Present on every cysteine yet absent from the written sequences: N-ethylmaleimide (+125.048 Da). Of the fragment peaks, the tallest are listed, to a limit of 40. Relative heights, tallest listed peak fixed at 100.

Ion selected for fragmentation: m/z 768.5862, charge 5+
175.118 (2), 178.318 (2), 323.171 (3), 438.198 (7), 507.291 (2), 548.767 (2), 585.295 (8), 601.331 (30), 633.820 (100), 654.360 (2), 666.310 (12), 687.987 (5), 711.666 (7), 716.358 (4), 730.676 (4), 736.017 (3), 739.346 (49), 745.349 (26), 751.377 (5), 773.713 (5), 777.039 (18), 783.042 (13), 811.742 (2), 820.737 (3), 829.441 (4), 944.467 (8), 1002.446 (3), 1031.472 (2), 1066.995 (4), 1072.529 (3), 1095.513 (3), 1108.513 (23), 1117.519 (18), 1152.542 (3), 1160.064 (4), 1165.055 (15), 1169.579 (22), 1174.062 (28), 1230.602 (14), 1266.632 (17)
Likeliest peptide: LVMHYVSEHVENAGVHSGDATLILPPQDLDPETVR, 0.90
Elemental formula: C168H264N46O55S
Calculated mass: 3837.8996 Da
Matched intensity: 79%
Bond coverage: 14 of 34
Precursor neutral mass: 3837.895 Da
Annotation:
y11 2+	633.820
y5	601.331
b22 2+	1174.062
b21 3+	745.349
b21-H2O 2+	1108.513
y10	1169.579
b21 2+	1117.519
y11	1266.632
b22-H2O 2+	1165.055
b23 2+	1230.602
b22 3+	783.042
PPQDLD internal	666.310
y10 2+	585.295
y8	944.467
b20 3+	711.666
PPQD internal	438.198
b19 3+	687.987
y6	716.358
b20 2+	1066.995
y7	829.441
y9	1072.529
b23 3+	820.737
PPQ internal	323.171
b9 2+	548.767
b19 2+	1031.472
y1	175.118

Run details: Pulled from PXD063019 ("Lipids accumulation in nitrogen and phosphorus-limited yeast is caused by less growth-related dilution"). Organisms in this study: Yarrowia lipolytica and Rhodotorula toruloides. Conditions of this sample: strain: IFO0880; material: cells; method: label-free data-dependent acquisition, Orbitrap Fusion Lumos. Digestion protease: trypsin. Fragmentation technique: HCD.